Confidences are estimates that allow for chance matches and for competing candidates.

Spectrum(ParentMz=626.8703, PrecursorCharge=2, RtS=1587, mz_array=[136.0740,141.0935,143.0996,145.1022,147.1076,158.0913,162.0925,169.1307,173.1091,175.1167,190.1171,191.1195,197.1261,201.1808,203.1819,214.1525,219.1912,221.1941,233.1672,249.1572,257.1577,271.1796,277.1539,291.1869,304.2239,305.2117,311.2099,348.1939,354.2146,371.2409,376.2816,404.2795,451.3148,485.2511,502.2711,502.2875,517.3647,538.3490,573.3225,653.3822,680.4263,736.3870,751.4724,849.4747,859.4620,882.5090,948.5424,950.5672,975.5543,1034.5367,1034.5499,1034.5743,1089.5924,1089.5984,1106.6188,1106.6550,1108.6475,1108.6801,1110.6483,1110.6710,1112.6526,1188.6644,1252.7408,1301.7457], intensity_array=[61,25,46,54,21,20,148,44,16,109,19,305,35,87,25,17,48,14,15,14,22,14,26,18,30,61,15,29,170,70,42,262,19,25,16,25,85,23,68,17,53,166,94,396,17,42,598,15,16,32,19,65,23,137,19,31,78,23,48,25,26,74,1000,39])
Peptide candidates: {"(itraq8)-VLYAMPVR": "99%"}
Mods: an iTRAQ 8-plex tag on the N-terminus; Chemical formula: C51[13C]7H97N14[15N]O13S; Calculated monoisotopic mass: 1251.7316 Da; Precursor error: -4.4 ppm; Bonds covered: 6 of 7; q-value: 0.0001; Residues whose order the peaks leave open: P6-V7
Fragment matches:
y1 175.1167
y3 371.2409
y4 502.2875
y5 573.3225
y6 736.3870
y7 849.4747
b1 404.2795
b2 517.3647
b3 680.4263
b4 751.4724
b5 882.5090
y1-NH3 158.0913
y2-NH3 257.1577
y3-NH3 354.2146
y4-NH3 485.2511
a1 376.2816
parent 1252.7408
int. LYA 348.1939
imm Y 136.0740
cleaved tag 305.2117
Probable co-eluting peptide: (itraq8)-RDGQTLNVLVTYDANSK(itraq8), charge 4, m/z 626.34; its peaks: y2 538.3490, b6 975.5543, b7 1089.5984, b8 1188.6644, b9 1301.7457

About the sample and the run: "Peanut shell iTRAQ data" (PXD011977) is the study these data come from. The sample comes from Arachis hypogaea. Proteolytic enzyme: trypsin. Mass spectrometer used: TripleTOF 5600.